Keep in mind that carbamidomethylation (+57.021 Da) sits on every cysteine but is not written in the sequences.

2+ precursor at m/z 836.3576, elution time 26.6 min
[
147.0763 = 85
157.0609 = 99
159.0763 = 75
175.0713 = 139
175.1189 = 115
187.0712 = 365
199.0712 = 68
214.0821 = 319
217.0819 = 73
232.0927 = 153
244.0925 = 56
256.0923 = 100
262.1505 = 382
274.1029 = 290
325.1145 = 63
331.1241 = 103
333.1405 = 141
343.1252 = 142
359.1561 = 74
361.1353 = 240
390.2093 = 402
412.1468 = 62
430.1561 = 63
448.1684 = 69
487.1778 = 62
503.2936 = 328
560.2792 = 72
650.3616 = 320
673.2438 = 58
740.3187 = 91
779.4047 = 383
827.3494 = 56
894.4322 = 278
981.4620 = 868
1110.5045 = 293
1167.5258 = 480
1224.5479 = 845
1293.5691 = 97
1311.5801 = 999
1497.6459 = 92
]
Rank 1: SSGESGGESDEFLQSR
ID confidence: high, 99%
Not ruled out: none close
Modified residues: none
Formula: C66H102N20O31
Theoretical neutral mass: 1670.7020 Da
Mass error: -0.8 ppm
Bond coverage: 14 of 15
Source protein: Eukaryotic translation initiation factor 5B (Eif5b, Q05D44)
Species: Mus musculus
Observed mass: 1670.701 Da
Order taken from the database: none
Assignments:
y1 175.1189
y2 262.1505
y3 390.2093
y4 503.2936
y5 650.3616
y6 779.4047
y7 894.4322
y8 981.4620
y9 1110.5045
y10 1167.5258
y11 1224.5479
y12 1311.5801
y14 1497.6459
b2 175.0713
b3 232.0927
b4 361.1353
b5 448.1684
y12-H2O 1293.5691
y14-H2O++ 740.3187
b2-H2O 157.0609
b3-H2O 214.0821
b4-H2O 343.1252
b5-H2O 430.1561
b6-H2O 487.1778
b8-H2O 673.2438
a2 147.0763
a4 333.1405
precursor-H2O++ 827.3494
GE-CO internal 159.0763
GE internal 187.0712
ES-H2O internal 199.0712
ES internal 217.0819
GGE internal 244.0925
SGE-H2O internal 256.0923
SGE internal 274.1029
GESG internal 331.1241

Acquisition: The origin of the sample is Mus musculus. Conditions of this sample: strain: B16F10; material: cells; genotype: stable expression of TurboID-MFN2; extract: streptavidin pull-down of biotinylated proteins. Proteins were proteolysed with trypsin. Note that the data were acquired on Q Exactive with HCD fragmentation.